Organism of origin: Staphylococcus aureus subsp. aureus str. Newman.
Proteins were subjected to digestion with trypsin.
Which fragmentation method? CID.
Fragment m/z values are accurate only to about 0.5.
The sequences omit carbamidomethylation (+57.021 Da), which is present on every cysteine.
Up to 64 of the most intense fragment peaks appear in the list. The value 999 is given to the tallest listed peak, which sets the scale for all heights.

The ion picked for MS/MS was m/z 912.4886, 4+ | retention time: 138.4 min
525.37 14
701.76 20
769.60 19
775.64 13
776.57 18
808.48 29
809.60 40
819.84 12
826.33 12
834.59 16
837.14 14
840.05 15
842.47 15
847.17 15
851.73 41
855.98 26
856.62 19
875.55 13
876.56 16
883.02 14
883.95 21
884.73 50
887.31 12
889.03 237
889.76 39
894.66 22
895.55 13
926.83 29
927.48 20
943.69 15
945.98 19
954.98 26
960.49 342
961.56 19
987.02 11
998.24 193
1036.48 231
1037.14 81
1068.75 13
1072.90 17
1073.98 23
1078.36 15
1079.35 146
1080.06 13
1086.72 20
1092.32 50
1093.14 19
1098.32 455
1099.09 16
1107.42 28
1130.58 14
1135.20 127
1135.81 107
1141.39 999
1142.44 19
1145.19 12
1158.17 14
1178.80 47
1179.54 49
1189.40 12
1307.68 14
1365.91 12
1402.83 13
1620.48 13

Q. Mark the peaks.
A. 808.48 [y7+] | 889.03 [y24+++] | 894.66 [b16++] | 926.83 [y25+++] | 960.49 [y26+++] | 998.24 [y27+++] | 1036.48 [y28+++] | 1079.35 [y29+++] | 1098.32 [y30+++] | 1107.42 [y10+] | 1141.39 [y31+++] | 1178.80 [y32+++]

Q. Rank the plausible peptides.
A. ILEGQDITLPELGR[+10.0083]ELENITGHTIADSTGEIK[+8.0142]R[+10.0083]
Reliability: 98%

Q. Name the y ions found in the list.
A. y7, y10, y24, y25, y26, y27, y28, y29, y30, y31 and y32.

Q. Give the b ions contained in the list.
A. b16.

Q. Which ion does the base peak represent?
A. The ion at m/z 1141.39 is y31+++, corresponding to the last 31 residues (EGQDITLPELGRELENITGHTIADSTGEIKR), charge 3+.